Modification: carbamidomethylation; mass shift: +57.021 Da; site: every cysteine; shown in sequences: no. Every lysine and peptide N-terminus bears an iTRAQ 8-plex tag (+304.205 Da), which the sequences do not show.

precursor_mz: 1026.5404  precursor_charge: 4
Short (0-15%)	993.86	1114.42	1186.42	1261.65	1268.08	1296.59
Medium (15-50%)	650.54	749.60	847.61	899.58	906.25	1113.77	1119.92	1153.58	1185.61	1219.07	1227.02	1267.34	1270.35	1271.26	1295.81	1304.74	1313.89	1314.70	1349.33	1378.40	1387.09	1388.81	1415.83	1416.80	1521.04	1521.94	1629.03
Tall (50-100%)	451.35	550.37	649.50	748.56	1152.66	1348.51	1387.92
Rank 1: LFVGGLNFNTDEQALEDHFSSFGPISEVVVVK
Confidence: good
Modifications: only the fixed ones
Molecular formula: C174[13C]14H288N44[15N]2O56
Precursor mass error: -4.6 ppm
Bond coverage: 11 of 31
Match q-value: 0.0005
Protein: RNA-binding protein 3 (Rbm3, Q925G0)
Protein positions: 8-39
Measured neutral mass: 4102.132 Da
Ion assignments:
- 748.56: y4
- 1152.66: b8
- 550.37: y2
- 649.50: y3
- 451.35: y1
- 1387.09: b22^2
- 1415.83: b23^2
- 1270.35: b20^2
- 1521.04: b25^2
- 1378.40: b22-H2O^2
- 749.60: y4 13C
- 1227.02: b19^2
- 1313.89: b21^2 or y10-NH3
- 847.61: y5
- 1153.58: b8 13C
- 1629.03: b27^2
- 1304.74: b21-H2O^2
- 650.54: y3 13C

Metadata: Species of origin: Rattus rattus. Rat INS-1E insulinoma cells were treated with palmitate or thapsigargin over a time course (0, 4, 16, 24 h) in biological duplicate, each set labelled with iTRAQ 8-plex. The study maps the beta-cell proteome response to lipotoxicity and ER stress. Digested with trypsin. MS instrument: LTQ Orbitrap Velos | fragmentation: CID. Fragment m/z values are accurate only to about 0.5.